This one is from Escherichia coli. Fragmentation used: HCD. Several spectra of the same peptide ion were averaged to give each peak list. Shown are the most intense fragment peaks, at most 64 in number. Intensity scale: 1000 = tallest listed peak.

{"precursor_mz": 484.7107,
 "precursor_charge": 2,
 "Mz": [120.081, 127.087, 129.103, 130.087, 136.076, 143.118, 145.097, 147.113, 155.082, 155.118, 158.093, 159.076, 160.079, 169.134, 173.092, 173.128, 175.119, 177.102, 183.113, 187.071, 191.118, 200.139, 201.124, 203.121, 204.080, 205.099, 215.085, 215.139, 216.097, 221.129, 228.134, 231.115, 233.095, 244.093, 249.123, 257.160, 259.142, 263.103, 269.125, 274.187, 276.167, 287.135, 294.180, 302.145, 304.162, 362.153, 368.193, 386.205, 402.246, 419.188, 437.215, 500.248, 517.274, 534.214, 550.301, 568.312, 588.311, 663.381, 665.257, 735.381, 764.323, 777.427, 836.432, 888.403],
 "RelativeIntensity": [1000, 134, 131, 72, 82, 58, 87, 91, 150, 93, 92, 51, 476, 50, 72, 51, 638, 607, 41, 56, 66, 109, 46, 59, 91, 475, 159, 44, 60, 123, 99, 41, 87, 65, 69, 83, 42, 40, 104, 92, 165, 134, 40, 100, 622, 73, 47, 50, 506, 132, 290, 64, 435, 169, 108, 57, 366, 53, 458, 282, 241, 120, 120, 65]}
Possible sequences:
* GFVMDDER (99%)
Modifications: none
Matched intensity: 45%
Bonds covered: 6 of 7
Order taken from the database: G1-F2
Ion assignments:
175.12	y1
419.19	y3
534.21	y4
764.32	y6
205.10	b2
304.16	b3
665.26	b6
158.09	y1-17
287.14	y2-17
177.10	a2
276.17	a3
203.12	int. VM-28
231.12	int. VM
120.08	immonium F